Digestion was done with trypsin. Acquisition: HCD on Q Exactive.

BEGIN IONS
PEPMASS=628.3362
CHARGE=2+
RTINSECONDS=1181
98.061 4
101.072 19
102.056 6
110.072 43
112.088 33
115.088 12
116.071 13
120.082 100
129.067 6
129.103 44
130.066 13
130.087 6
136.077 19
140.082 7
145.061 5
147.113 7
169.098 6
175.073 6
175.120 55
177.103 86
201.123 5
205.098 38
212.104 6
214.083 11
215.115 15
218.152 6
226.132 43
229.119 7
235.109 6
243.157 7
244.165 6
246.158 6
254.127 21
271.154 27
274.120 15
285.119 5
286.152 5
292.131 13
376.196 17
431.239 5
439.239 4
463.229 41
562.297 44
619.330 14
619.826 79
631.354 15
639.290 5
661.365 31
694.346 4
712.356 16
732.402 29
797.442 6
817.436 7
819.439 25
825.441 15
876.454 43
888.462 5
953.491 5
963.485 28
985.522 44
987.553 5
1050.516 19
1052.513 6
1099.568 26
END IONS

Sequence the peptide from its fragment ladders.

Precursor m/z = 628.3362, charge = 2+, neutral mass = 1254.658 Da.

y series, C-terminal residue first, counted from water plus a proton (19.018):
y1 175.120: +156.102 = R
y 431.239: +256.119 = perhaps Q + Q
y 631.354: +200.115 = a gap that fits L/I + S, or T + V (order open)
y 817.436: +186.082 = W
y 888.462: +71.026 = A
y 985.522: +97.060 = P
y 1099.568: +114.046 = N
Subtract the last y ion from the whole peptide (MH+): 156.10 = R

b ladder as read from the N-terminus, with a proton (1.007) as the base:
b2 271.154: +270.147 = a gap that fits N + R (order open)
b4 439.239: +168.085 = a gap that fits A + P (order open)
b6 712.356: +273.117 = a gap that fits S + W (order open)
b7 825.441: +113.085 = L/I
b8 953.491: +128.050 = Q
The gap from the last b ion to the whole peptide (MH+, less water) is 284.16, which corresponds to a gap that fits Q + R (order open)

Given the precursor mass, the b ion at 712.356 and the y ion at 631.354 break bonds that are 87.04 apart: S
Given the precursor mass, the b ion at 953.491 and the y ion at 175.120 break bonds that are 128.06 apart: a gap that fits Q, or A + G (order open)

Partial sequence: RNPAWSLQ[128.06]R. L is written for L/I.

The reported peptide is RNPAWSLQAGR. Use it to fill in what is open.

Gap 128.06 -> AG (128.059)
Whole peptide: calculated 1254.658 Da, measured 1254.658.

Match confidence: 99%
What each peak is:
101.072  imm(Q)
112.088  imm(R-NH3)
175.120  y1
215.115  y2-NH3
243.157  a2
254.127  b2-NH3
271.154  b2
286.152  y3-NH3
431.239  y4
439.239  b4
619.330  prec-H2O^2
619.826  prec-NH3^2
631.354  y6
694.346  b6-H2O
712.356  b6
797.442  a7
817.436  y7
825.441  b7
888.462  y8
953.491  b8
985.522  y9
1099.568  y10